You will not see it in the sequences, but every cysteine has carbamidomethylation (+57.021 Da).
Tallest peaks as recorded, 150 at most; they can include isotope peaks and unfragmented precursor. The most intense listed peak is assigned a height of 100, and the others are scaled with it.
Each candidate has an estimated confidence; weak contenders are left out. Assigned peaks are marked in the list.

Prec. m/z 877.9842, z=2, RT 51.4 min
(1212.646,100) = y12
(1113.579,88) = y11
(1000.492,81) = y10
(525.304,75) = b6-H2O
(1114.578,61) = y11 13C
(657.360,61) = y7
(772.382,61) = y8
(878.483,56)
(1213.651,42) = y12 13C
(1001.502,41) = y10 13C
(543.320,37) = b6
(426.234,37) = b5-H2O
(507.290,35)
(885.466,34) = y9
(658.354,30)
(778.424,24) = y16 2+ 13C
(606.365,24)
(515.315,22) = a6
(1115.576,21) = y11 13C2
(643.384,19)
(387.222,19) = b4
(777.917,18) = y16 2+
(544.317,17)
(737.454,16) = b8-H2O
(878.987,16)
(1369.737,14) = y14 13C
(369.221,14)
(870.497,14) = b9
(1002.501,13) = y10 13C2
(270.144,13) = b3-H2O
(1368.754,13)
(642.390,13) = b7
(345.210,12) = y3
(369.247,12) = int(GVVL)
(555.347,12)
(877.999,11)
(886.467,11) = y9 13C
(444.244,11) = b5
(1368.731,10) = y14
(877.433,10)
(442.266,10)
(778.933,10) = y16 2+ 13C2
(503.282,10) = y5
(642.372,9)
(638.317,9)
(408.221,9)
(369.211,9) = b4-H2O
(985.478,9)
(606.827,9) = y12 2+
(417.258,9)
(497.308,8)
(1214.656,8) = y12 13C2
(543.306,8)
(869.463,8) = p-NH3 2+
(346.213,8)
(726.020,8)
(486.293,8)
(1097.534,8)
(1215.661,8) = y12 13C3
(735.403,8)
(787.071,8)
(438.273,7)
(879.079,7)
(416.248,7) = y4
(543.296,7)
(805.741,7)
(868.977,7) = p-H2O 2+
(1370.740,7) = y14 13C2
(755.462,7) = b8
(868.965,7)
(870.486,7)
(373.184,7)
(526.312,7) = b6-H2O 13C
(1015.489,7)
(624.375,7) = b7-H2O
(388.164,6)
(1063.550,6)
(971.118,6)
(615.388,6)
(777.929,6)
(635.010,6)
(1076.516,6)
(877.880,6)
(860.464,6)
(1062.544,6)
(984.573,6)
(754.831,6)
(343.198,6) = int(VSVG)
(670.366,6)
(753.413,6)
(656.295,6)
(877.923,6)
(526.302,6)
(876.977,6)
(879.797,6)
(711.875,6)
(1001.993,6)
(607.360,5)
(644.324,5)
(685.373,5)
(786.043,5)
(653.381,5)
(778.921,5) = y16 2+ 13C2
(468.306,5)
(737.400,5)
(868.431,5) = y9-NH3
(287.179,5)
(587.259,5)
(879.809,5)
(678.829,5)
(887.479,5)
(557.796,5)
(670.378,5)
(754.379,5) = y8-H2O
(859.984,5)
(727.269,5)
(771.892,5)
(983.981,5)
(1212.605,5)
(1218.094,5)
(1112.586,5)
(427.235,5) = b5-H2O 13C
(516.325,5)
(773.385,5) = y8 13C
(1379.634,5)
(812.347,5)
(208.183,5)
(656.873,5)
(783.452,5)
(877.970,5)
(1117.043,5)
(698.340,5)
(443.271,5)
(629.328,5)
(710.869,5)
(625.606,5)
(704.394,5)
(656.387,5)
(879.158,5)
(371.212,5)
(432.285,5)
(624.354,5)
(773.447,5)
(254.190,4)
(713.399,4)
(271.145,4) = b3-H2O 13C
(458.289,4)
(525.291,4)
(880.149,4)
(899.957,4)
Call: TVSVGVVLDIDPGSAPTK, probability 99%
Mods: none; Error: +4.4 ppm; Bond coverage: 12 of 17; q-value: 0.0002; Protein match: Elongation factor 1-alpha (tuf, A0ABY6HQ50); Protein positions: 423-440; Taxon: Candidatus Lokiarchaeum; Stretches of unproven order: T1-V2, S3-V4, P12-G13, P16-K18

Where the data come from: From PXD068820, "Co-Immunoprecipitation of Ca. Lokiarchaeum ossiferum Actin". The sample analysed here came from Candidatus Lokiarchaeum ossiferum. Recorded for this sample: material: formaldehyde-crosslinked cell lysate; treatment: IgG beads (control); extract: immunoprecipitation, on-bead digest. Digested with trypsin. Spectrometer: timsTOF HT.